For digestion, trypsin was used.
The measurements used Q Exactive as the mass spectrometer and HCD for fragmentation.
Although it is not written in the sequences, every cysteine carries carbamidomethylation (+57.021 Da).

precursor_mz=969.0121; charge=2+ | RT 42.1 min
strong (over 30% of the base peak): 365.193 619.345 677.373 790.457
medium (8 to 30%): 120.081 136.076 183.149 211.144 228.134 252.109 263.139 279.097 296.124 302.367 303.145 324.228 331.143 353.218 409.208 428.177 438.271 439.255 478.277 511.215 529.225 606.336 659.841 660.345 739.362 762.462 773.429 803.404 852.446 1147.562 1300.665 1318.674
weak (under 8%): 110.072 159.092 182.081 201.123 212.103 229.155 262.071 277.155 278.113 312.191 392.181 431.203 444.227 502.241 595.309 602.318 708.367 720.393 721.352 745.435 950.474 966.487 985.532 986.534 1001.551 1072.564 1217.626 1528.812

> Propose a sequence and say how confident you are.
NHLIQALPNTDTPLLNY
How sure: almost certain, 99%

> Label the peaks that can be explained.
y1+	182.081
y2+	296.124
y3+	409.208
y5+	619.345
y6+	720.393
y10+	1147.562
b2+	252.109
b3+	365.193
b4+	478.277
b5+	606.336
b6+	677.373
b7+	790.457
b9+	1001.551
b11+	1217.626
b12+	1318.674
b12++	659.841
b13++	708.367
b14+	1528.812
y2-H2O+	278.113
y2-NH3+	279.097
y3-NH3+	392.181
y5-NH3+	602.318
b6-NH3+	660.345
b7-NH3+	773.429
b12-H2O+	1300.665
a7+	762.462
LP-CO internal	183.149
LP internal	211.144
PN internal	212.103
LN internal	228.134
TPL internal	312.191
PLL internal	324.228
PNTD internal	428.177
PLLN internal	438.271
PNTDT internal	529.225
imm(H)	110.072
imm(Y)	136.076

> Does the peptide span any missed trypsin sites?
Missed cleavages: none.

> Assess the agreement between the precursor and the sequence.
By calculation the m/z is 969.0100, which means an error of +2.2 ppm.

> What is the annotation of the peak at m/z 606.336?
The ion b5+ gives the peak at m/z 606.336; it corresponds to the first 5 residues (NHLIQ), charge 1+.